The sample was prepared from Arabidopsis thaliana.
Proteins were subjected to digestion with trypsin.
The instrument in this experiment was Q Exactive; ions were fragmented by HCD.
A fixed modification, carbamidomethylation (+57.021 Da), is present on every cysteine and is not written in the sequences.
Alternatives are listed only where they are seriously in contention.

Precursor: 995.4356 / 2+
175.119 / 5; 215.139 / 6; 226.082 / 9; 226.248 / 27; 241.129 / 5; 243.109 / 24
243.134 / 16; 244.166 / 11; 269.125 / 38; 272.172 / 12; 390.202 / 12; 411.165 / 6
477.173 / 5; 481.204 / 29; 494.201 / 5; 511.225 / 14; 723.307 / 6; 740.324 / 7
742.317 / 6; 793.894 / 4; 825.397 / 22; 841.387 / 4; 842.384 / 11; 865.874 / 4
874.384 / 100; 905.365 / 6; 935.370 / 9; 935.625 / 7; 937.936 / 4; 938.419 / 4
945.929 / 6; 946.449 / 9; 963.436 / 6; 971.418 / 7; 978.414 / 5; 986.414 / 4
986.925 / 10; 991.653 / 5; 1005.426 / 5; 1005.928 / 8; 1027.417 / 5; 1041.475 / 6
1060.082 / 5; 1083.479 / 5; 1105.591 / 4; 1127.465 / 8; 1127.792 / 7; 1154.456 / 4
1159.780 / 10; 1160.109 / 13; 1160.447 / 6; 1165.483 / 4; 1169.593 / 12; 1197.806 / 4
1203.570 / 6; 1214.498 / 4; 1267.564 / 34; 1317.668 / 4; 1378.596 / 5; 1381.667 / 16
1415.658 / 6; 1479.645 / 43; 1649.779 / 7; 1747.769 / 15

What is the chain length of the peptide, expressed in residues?
It contains 18 residues.

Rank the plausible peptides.
NQPGNPDPEAEVM[Oxidation]ALS[Phospho]PK [99%]

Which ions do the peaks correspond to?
{"226.082": "b2-NH3", "243.109": "b2", "244.166": "y2", "269.125": "int PGN", "411.165": "y3", "481.204": "int PGNPD", "494.201": "b5-NH3", "511.225": "b5", "723.307": "b7", "740.324": "y13++", "742.317": "y6", "825.397": "y16-H3PO4++", "841.387": "y7", "842.384": "y16-CH4SO++", "865.874": "y16-NH3++", "874.384": "y16++", "938.419": "y17++", "946.449": "precursor-H3PO4++", "963.436": "precursor-CH4SO++", "986.925": "precursor-NH3++", "1041.475": "y9", "1169.593": "y11-H3PO4", "1203.570": "y11-CH4SO", "1267.564": "y11", "1381.667": "y13-H3PO4", "1479.645": "y13", "1649.779": "y16-H3PO4", "1747.769": "y16"}